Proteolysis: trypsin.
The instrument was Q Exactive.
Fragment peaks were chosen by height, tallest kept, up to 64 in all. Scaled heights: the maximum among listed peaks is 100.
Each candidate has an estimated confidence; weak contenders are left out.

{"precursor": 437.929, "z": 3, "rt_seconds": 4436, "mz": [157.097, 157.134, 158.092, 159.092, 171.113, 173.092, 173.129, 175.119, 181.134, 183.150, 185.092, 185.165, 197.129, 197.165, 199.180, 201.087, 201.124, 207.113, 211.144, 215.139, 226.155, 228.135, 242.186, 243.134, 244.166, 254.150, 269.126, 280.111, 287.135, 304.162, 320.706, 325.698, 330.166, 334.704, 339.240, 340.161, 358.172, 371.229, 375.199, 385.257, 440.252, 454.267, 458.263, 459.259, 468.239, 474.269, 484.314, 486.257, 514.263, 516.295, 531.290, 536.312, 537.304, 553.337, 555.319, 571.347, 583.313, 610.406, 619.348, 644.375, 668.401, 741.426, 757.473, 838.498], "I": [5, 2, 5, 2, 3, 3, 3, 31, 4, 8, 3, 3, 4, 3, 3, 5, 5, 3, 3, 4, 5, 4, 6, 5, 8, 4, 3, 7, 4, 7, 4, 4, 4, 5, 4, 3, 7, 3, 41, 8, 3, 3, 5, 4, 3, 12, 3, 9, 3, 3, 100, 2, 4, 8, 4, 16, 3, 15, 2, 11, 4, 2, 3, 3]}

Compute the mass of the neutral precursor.
Neutral mass: 1310.765 Da; formula: (m/z − 1.00728) × 3.

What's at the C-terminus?
Arginine, R.

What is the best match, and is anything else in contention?
LKLESPLGVAER
Match probability: 0.99

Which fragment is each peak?
175.119 y1+
304.162 y2+
375.199 y3+
474.269 y4+
531.290 y5+
644.375 y6+
741.426 y7+
242.186 b2+
484.314 b4+
571.347 b5+
668.401 b6+
334.704 b6++
838.498 b8+
158.092 y1-NH3+
287.135 y2-NH3+
358.172 y3-NH3+
514.263 y5-NH3+
553.337 b5-H2O+
325.698 b6-H2O++
157.097 GV internal
171.113 LG internal
173.092 AE-CO internal
183.150 PL-CO internal
185.092 SP internal
201.087 AE internal
211.144 PL internal
215.139 LE-CO internal
228.135 GVA internal
243.134 LE internal
330.166 LES internal
371.229 KLE internal
458.263 KLES internal

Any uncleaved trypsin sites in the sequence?
Yes, 1; the enzyme did not cut after K2.